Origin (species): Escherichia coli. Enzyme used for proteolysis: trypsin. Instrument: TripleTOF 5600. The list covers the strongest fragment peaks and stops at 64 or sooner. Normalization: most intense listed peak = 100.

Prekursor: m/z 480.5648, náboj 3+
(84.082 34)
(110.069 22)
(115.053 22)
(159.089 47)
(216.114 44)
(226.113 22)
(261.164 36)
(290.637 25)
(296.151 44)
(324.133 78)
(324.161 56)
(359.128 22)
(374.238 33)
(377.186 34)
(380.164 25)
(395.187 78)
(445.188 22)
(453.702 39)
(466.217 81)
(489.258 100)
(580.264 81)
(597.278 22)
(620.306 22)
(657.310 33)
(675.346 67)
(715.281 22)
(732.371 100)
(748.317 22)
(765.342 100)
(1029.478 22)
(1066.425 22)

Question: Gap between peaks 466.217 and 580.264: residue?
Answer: Observed difference: 114.047. Matching residue: asparagine (N). Residue mass: 114.043.

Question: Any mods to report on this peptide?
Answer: No, there is none to report.

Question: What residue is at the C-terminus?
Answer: Residue: lysine (K).

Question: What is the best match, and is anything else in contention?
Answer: HWAANQGWDLNK, 0.99

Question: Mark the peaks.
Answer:
84.082: immonium K-NH3
110.069: immonium H
159.089: immonium W
290.637: b(5) 2+
296.151: a(2)
374.238: y(3)
395.187: b(3)
466.217: b(4)
489.258: y(4)
580.264: b(5)
675.346: y(5)
732.371: y(6)
748.317: b(7)-NH3
765.342: b(7)

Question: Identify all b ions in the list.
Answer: b3, b4, b5 and b7.

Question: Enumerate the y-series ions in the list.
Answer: y3, y4, y5 and y6.